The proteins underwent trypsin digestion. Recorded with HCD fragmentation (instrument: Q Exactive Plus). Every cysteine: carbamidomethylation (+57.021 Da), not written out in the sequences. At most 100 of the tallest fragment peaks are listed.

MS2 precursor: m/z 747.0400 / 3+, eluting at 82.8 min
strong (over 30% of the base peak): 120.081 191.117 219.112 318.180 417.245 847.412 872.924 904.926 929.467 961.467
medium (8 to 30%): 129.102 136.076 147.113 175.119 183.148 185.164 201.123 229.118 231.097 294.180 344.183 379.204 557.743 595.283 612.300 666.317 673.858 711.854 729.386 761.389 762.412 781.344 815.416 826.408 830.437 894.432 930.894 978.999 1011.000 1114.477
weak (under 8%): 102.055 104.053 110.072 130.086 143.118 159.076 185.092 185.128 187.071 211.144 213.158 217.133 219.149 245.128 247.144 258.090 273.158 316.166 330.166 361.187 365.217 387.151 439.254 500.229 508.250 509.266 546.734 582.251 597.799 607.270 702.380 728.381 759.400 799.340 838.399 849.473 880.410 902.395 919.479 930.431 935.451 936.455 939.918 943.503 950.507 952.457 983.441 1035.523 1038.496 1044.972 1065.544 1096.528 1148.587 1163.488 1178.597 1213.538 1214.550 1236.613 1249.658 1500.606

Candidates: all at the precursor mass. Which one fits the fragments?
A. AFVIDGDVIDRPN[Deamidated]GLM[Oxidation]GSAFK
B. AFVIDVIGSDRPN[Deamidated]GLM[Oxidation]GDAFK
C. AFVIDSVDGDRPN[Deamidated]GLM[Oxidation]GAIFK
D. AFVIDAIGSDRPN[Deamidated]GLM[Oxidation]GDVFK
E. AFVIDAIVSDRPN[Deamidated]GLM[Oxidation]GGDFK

Option A.

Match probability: 0.98
Matched peaks:
147.113: y1
294.180: y2
365.217: y3
509.266: y5
826.408: y8
1038.496: y10
597.799: y11^2
711.854: y13^2
761.389: y14^2
847.412: y16^2
904.926: y17^2
961.467: y18^2
1011.000: y19^2
219.112: b2
318.180: b3
894.432: b17^2
129.102: y1-H2O
130.086: y1-NH3
762.412: y8-CH4SO
729.386: y14-CH4SO^2
815.416: y16-CH4SO^2
838.399: y16-H2O^2
872.924: y17-CH4SO^2
929.467: y18-CH4SO^2
952.457: y18-H2O^2
978.999: y19-CH4SO^2
191.117: a2
159.076: int(SA)
185.164: int(VI-CO)
201.123: int(ID-CO)
213.158: int(VI)
219.149: int(FV-CO)
229.118: int(ID)
247.144: int(FV)
387.151: int(DGDV)
104.053: immonium M
120.081: immonium F